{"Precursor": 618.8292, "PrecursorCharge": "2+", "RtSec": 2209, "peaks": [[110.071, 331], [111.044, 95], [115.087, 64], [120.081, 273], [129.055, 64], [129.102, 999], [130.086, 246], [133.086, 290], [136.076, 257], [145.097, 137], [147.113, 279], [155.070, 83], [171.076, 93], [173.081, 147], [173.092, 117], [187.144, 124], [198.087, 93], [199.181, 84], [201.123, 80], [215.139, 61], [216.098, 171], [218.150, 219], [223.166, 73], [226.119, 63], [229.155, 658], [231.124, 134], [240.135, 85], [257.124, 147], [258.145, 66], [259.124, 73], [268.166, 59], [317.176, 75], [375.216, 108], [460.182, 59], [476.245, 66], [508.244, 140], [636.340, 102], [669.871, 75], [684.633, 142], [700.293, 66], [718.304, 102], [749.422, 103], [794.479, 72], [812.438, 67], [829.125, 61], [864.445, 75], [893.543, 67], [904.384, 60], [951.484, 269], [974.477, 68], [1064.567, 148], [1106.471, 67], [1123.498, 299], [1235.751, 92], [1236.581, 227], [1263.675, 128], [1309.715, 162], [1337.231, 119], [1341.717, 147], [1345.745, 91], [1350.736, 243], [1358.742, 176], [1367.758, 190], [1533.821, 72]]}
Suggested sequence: ATLSDLKTMEK
Match confidence: 0.99
Modified residues: none
Monoisotopic mass: 1235.6431 Da
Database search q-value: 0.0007
Taxon: Homo sapiens
Identified fragments: 129.10 (y1-H2O+) | 130.09 (y1-NH3+) | 145.10 (a2+) | 147.11 (y1+) | 173.09 (b2+) | 258.15 (y2-H2O+) | 268.17 (b3-H2O+) | 375.22 (y6++) | 476.25 (y8++) | 508.24 (y4+) | 636.34 (y5+) | 749.42 (y6+) | 864.45 (y7+) | 951.48 (y8+) | 1064.57 (y9+)

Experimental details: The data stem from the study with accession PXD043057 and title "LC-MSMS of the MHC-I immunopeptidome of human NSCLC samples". The biological material was derived from Homo sapiens. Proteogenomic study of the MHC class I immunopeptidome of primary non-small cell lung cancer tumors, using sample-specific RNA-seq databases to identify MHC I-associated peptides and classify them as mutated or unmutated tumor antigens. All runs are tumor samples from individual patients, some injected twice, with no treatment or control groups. Experimental condition: material: lung tumor tissue; clinical group: non-small cell lung carcinoma; extract: MHC class I immunoprecipitation (W6/32), eluted peptides. Which protease was used? None; the peptides were measured undigested. Mass spectrometer: orbitrap.